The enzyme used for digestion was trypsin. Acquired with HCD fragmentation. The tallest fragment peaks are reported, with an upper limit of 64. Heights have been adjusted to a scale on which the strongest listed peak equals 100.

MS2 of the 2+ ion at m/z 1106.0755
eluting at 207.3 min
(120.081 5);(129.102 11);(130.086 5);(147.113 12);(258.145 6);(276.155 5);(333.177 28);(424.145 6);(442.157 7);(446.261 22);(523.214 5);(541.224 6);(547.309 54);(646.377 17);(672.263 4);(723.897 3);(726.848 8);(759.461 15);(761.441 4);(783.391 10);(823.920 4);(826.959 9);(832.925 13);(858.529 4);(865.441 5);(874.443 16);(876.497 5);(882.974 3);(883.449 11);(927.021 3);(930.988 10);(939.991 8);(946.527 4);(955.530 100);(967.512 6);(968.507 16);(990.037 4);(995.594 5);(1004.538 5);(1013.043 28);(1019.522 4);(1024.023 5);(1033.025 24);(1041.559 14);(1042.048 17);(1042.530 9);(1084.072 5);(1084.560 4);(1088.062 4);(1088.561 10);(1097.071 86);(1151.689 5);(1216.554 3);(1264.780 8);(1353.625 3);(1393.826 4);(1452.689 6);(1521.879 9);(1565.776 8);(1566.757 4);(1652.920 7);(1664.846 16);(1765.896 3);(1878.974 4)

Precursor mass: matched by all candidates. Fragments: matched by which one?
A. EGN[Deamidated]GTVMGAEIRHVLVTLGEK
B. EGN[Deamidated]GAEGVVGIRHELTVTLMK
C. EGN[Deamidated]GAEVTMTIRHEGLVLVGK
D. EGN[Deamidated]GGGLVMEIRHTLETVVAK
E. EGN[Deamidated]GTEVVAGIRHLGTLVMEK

Candidate A: EGN[Deamidated]GTVMGAEIRHVLVTLGEK.

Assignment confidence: 99%
Identified fragments:
ion	m/z
y1-H2O	129.102
y1-NH3	130.086
y1	147.113
y2-H2O	258.145
y2	276.155
y3	333.177
b5-H2O	442.157
y4	446.261
b6-H2O	541.224
y5	547.309
y6	646.377
b7-H2O	672.263
b14++	726.848
y7	759.461
y14++	761.441
b15++	783.391
b16-H2O++	823.920
y15++	826.959
b16++	832.925
y8	858.529
b17-H2O++	874.443
y16++	876.497
b17++	883.449
y17++	927.021
b18-H2O++	930.988
b18++	939.991
y18-H2O++	946.527
y18++	955.530
b19++	968.507
y9	995.594
y19-NH3++	1004.538
y19++	1013.043
b20-H2O++	1024.023
b20++	1033.025
y20++	1041.559
p-H2O++	1097.071
y10	1151.689
b12	1216.554
y11	1264.780
b13	1353.625
y12	1393.826
b14	1452.689
y14	1521.879
b15	1565.776
y15	1652.920
b16	1664.846
b17	1765.896
b18	1878.974